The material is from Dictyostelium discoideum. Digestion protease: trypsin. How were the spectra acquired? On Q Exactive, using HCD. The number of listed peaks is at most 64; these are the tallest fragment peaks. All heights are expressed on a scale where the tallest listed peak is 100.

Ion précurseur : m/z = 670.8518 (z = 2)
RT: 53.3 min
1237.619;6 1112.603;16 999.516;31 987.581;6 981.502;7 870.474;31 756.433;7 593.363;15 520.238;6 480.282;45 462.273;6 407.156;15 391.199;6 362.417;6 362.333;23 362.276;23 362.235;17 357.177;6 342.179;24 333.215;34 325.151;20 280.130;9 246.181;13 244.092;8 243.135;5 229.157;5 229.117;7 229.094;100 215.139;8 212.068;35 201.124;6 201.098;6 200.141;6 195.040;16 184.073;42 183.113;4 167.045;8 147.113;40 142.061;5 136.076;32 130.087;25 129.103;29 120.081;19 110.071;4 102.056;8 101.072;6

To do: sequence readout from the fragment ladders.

The 2+ precursor ion, m/z 670.8518, has neutral mass 1339.689 Da.

y series, reading in from the C-terminus, initial value water plus a proton (19.018):
y1 147.113: +128.095 = K
y2 246.181: +99.068 = V
y3 333.215: +87.034 = S
y4 480.282: +147.067 = F
y5 593.363: +113.081 = L/I
y6 756.433: +163.070 = Y
y7 870.474: +114.041 = N
y8 999.516: +129.042 = E
y9 1112.603: +113.087 = L/I
From the last y ion up to MH+: 228.09 = a gap that may be D + L/I, or E + V, or M + P, or N + N (this step gives no order)

Take a proton (1.007) as the start and read the b series from the N-terminus:
b2 229.094: +228.087 = a gap that may be M + P, or N + N (this step gives no order)
b3 342.179: +113.085 = L/I

These singly charged ions give only part of the sequence: [gap 228.087]LENYLFSVK. Mass does not tell L from I, so L stands for either.

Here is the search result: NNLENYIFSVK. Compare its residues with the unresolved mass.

The gap of 228.087 is NN, calculated 228.086.
Calculated mass 1339.677 Da; observed 1339.689 Da.

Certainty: 99%
Assignments: 229.094: b2 | 480.282: y4 | 147.113: y1 | 212.068: b2-NH3 | 333.215: y3 | 136.076: imm Y | 999.516: y8 | 870.474: y7 | 129.103: y1-H2O | 130.087: y1-NH3 | 342.179: b3 | 325.151: b3-NH3 | 120.081: imm F | 1112.603: y9 | 593.363: y5 | 407.156: internal ENY | 246.181: y2 | 102.056: imm E | 244.092: internal EN | 215.139: internal LE-CO | 756.433: y6 | 981.502: y8-H2O | 357.177: internal NLE | 391.199: internal NYI | 201.098: a2 | 520.238: internal LENY | 462.273: y4-H2O | 229.157: y2-NH3 | 243.135: internal LE